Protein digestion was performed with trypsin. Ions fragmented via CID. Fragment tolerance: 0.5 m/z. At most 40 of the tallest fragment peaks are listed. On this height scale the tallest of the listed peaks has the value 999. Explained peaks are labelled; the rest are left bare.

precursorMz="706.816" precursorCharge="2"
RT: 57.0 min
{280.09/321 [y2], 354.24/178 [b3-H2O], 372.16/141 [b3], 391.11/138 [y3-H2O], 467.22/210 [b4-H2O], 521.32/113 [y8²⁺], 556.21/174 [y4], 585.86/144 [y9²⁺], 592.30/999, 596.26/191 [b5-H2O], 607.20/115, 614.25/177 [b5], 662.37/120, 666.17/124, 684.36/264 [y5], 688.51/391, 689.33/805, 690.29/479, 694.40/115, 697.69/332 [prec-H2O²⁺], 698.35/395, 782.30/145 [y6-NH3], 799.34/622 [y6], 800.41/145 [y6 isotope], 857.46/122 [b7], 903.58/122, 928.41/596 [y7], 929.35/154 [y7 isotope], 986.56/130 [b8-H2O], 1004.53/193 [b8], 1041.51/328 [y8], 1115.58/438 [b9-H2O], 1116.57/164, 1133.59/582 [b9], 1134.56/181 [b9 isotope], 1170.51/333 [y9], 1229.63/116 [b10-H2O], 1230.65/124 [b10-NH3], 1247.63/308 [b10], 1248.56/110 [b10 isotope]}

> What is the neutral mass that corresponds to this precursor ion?
Using (m/z − 1.00728) × 2, the mass is 1411.617 Da.

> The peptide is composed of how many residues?
Number of residues: 11.

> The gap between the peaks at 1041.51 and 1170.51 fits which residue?
The difference is 129.00, which corresponds to glutamate (E), residue mass 129.04.

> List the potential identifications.
- EIELEDKFENM[Oxidation] - 0.99

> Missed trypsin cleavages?
Number missed: 1, directly after K7.

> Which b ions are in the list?
b3, b5, b7, b8, b9 and b10.